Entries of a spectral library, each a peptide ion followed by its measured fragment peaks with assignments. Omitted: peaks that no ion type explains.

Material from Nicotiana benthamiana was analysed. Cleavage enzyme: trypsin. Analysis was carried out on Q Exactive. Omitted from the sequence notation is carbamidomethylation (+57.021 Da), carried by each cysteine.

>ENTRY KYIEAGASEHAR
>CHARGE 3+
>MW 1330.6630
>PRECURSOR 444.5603
m/z: 102.055; int: 24; ann: imm(E),
m/z: 110.071; int: 19; ann: imm(H),
m/z: 136.076; int: 100; ann: imm(Y),
m/z: 158.093; int: 15; ann: y1-NH3,
m/z: 175.119; int: 64; ann: y1,
m/z: 192.111; int: 16; ann: y3(2+),
m/z: 246.155; int: 15; ann: y2,
m/z: 383.216; int: 24; ann: y3,
m/z: 455.211; int: 13; ann: y9-H2O(2+),
m/z: 512.257; int: 12; ann: y4,
m/z: 599.286; int: 29; ann: y5,
m/z: 727.345; int: 18; ann: y7,
m/z: 798.383; int: 29; ann: y8,
m/z: 927.425; int: 28; ann: y9
Match confidence: 99%

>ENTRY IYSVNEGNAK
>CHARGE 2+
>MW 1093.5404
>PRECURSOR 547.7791
m/z: 102.055; int: 5; ann: imm(E),
m/z: 129.102; int: 27; ann: y1-H2O,
m/z: 130.086; int: 7; ann: y1-NH3,
m/z: 136.076; int: 100; ann: imm(Y),
m/z: 147.113; int: 13; ann: y1,
m/z: 159.113; int: 5; ann: int(SV-CO),
m/z: 187.108; int: 4; ann: int(SV),
m/z: 201.124; int: 4; ann: y2-NH3,
m/z: 218.150; int: 5; ann: y2,
m/z: 223.107; int: 5; ann: int(YS-CO),
m/z: 226.082; int: 4; ann: int(NE-H2O),
m/z: 244.092; int: 5; ann: int(NE),
m/z: 249.160; int: 57; ann: a2,
m/z: 251.103; int: 4; ann: int(YS),
m/z: 277.155; int: 15; ann: b2,
m/z: 332.193; int: 5; ann: y3,
m/z: 346.177; int: 6; ann: b3-H2O,
m/z: 389.215; int: 14; ann: y4,
m/z: 518.258; int: 6; ann: y5,
m/z: 632.299; int: 21; ann: y6,
m/z: 731.369; int: 11; ann: y7,
m/z: 801.371; int: 4; ann: y8-NH3,
m/z: 818.400; int: 57; ann: y8,
m/z: 981.462; int: 17; ann: y9
Match confidence: 99%